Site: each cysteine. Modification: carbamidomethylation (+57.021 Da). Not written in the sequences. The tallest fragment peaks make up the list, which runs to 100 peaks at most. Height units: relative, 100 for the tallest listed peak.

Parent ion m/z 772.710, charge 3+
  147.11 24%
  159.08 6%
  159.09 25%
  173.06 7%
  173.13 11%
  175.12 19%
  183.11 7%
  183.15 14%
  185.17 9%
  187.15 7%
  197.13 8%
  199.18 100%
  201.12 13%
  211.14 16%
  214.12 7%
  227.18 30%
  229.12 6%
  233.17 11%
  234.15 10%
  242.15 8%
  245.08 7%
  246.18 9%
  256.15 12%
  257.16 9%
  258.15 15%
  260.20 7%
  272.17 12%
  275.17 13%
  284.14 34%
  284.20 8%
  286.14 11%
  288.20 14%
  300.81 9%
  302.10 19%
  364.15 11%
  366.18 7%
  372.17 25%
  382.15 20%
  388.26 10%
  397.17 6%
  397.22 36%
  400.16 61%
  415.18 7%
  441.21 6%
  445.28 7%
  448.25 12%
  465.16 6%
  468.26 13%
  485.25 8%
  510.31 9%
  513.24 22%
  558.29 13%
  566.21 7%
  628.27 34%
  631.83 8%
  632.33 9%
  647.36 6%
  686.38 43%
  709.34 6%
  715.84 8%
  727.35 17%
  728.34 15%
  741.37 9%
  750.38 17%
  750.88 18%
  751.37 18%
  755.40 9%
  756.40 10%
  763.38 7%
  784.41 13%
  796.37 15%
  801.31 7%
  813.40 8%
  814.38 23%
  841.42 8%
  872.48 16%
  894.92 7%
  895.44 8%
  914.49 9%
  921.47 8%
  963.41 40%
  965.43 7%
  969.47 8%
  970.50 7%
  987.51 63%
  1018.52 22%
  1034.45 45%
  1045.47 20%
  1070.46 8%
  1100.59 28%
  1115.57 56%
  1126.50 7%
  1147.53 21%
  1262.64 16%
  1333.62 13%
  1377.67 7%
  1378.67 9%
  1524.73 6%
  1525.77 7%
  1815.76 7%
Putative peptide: LLGDEYTFDFPPHHCVIQK
Estimated probability: 99%
Monoisotopic mass: 2315.1045 Da; Bonds covered: 15 of 18; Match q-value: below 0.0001; Protein: Sarcosine dehydrogenase, mitochondrial (Sardh, Q64380); Protein positions: 542-560; Measured neutral mass: 2315.108 Da; Order not shown by the fragments: D4-E5, C15-V16
Fragment matches:
147.11	y1
199.18	a2
227.18	b2
257.16	y2-H2O
258.15	y2-NH3
275.17	y2
284.20	b3
302.10	int. GDE
364.15	int. TFD
388.26	y3
415.18	int. LGDE
465.16	int. GDEY
558.29	y9²⁺
631.83	y10²⁺
632.33	y10²⁺ 13C
647.36	y5
784.41	y6
813.40	y13²⁺
894.92	y14²⁺
921.47	y7
1018.52	y8
1045.47	y17²⁺
1115.57	y9
1262.64	y10
1377.67	y11
1378.67	y11 13C
1524.73	y12

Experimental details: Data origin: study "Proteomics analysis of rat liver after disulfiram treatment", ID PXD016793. The specimen is from Rattus norvegicus. Recorded for this sample: strain: Sprague-Dawley; material: liver; treatment: none (standard diet alone); dose: 0 mg/kg body weight; medium: standard diet; time: 12 weeks. The digesting enzyme was trypsin. For these measurements the instrument was Q Exactive and fragmentation was done by HCD.